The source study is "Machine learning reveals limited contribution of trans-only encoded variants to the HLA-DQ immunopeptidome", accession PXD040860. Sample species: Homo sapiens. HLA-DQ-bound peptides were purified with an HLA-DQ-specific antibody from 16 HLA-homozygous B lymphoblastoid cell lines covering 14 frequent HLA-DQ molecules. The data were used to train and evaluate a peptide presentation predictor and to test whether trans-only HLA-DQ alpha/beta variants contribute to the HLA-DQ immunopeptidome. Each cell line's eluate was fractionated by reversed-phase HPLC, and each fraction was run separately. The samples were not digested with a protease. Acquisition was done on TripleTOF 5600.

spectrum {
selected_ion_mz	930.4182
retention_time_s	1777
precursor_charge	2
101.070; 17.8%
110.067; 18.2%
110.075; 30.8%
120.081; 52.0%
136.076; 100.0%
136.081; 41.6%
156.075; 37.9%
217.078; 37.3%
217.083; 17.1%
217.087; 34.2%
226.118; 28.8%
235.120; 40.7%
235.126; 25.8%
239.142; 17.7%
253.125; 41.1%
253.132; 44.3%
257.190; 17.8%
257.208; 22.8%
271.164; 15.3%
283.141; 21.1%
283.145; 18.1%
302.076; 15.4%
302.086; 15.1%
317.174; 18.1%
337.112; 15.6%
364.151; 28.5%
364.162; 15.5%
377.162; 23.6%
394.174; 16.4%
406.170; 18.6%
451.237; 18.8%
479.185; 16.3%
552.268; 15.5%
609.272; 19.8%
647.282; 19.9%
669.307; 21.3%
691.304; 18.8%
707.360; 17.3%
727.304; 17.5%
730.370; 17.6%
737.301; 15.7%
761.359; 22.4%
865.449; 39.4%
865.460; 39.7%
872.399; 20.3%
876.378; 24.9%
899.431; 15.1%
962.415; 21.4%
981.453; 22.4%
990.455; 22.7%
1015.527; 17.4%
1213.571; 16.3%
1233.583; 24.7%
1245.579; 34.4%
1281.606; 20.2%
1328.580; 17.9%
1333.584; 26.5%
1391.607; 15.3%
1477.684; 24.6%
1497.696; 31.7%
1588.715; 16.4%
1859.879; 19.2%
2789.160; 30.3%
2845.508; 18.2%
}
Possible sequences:
1. SEFYTGWLDHWGQPH, probability 0.99
Elemental formula: C88H110N22O24; Theoretical neutral mass: 1858.8063 Da; Share of listed intensity explained: 28%; Cleavages seen: 7 of 14; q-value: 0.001; Source protein: Beta-galactosidase (GLB1, P16278); Observed mass: 1858.822 Da; Stretches of unproven order: S1-E2, T5-L8, H10-Q13
Annotated peaks: y1 156.08 | y2 253.13 | y6 761.36 | y7 876.38 | y11 1333.58 | b2 217.08 | b3 364.15 | y2-18 235.12 | y3-17 364.16 | internal-GQP 283.14 | imm. Q 101.07 | imm. F 120.08 | imm. Y 136.08